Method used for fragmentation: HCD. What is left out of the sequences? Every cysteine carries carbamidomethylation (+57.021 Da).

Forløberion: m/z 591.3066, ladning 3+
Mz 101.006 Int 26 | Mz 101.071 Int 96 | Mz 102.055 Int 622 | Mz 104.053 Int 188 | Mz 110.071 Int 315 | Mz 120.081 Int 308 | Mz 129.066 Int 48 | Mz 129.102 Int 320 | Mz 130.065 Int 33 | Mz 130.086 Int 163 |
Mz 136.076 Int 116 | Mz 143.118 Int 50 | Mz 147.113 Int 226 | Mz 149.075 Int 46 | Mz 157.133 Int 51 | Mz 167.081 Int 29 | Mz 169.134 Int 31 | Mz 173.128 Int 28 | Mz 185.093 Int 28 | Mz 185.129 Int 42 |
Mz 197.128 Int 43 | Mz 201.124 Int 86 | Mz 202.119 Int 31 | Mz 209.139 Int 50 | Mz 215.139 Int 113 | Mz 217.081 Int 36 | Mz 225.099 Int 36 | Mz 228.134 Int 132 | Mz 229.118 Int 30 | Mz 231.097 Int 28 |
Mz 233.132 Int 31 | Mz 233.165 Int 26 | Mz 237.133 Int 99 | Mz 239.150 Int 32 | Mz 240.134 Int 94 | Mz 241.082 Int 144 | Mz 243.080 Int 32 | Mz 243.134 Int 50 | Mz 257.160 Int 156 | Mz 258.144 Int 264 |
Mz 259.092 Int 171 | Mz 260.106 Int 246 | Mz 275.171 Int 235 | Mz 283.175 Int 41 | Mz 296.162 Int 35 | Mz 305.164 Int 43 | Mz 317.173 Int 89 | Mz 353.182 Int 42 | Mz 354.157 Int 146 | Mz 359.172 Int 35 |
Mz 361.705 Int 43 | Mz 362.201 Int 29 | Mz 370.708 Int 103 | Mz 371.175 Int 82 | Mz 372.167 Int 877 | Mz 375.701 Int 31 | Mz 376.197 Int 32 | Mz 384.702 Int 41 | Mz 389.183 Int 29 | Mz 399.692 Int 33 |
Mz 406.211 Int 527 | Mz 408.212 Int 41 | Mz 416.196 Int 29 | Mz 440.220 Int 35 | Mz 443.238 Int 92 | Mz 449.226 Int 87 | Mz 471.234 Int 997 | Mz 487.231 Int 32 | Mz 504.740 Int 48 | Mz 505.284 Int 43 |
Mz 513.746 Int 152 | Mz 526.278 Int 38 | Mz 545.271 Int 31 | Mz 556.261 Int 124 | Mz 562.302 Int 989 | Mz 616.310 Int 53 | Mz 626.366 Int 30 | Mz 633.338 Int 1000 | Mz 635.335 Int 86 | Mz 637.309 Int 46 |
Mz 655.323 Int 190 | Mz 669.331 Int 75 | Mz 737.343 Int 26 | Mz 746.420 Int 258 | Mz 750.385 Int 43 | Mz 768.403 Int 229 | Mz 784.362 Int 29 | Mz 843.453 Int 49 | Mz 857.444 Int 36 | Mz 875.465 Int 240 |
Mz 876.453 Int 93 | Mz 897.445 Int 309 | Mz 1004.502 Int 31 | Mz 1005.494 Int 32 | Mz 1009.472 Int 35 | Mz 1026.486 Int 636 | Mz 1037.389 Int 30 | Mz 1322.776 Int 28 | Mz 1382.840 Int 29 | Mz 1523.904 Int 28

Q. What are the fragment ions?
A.
m/z 147.113: y1+ +K
m/z 275.171: y2+ +Q
m/z 406.211: y3+ +M
m/z 505.284: y4+ +V
m/z 562.302: y5+ +G
m/z 633.338: y6+ +A
m/z 317.173: y6++
m/z 746.420: y7+ +L
m/z 875.465: y8+ +E
m/z 1004.502: y9+ +E
m/z 372.167: b3+ +SFH
m/z 471.234: b4+ +V
m/z 655.323: b6+ +PS
m/z 768.403: b7+ +L
m/z 384.702: b7++
m/z 897.445: b8+ +E
m/z 449.226: b8++
m/z 1026.486: b9+ +E
m/z 513.746: b9++
m/z 129.102: y1-H2O+
m/z 130.086: y1-NH3+
m/z 257.160: y2-H2O+
m/z 258.144: y2-NH3+
m/z 389.183: y3-NH3+
m/z 545.271: y5-NH3+
m/z 616.310: y6-NH3+
m/z 354.157: b3-H2O+
m/z 637.309: b6-H2O+
m/z 750.385: b7-H2O+
m/z 375.701: b7-H2O++
m/z 440.220: b8-H2O++
m/z 504.740: b9-H2O++
m/z 443.238: a4+
m/z 129.066: internal AG
m/z 157.133: internal LA-CO
m/z 167.081: internal PS-H2O
m/z 169.134: internal VP-CO
m/z 173.128: internal SL-CO
m/z 185.093: internal PS
m/z 185.129: internal LA
m/z 197.128: internal VP
m/z 201.124: internal SL
m/z 209.139: internal HV-CO
m/z 215.139: internal LE-CO
m/z 228.134: internal AGV
m/z 231.097: internal EE-CO
m/z 237.133: internal HV
m/z 241.082: internal EE-H2O
m/z 243.134: internal LE
m/z 259.092: internal EE
m/z 260.106: internal MQ
m/z 359.172: internal VMQ
m/z 416.196: internal GVMQ
m/z 556.261: internal PSLEE
m/z 101.071: Q immonium
m/z 102.055: E immonium
m/z 104.053: M immonium
m/z 110.071: H immonium
m/z 120.081: F immonium

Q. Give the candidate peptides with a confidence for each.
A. SFHVPSLEELAGVMQK
P(correct): 99%

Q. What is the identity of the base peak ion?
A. The peak at m/z 633.338 is assigned to y6+, which represents the last 6 residues (AGVMQK), charge 1+.

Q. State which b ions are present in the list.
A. b3, b4, b6, b7, b8 and b9.

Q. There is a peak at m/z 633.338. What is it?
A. The ion y6+ accounts for m/z 633.338: the last 6 residues (AGVMQK), charge 1+.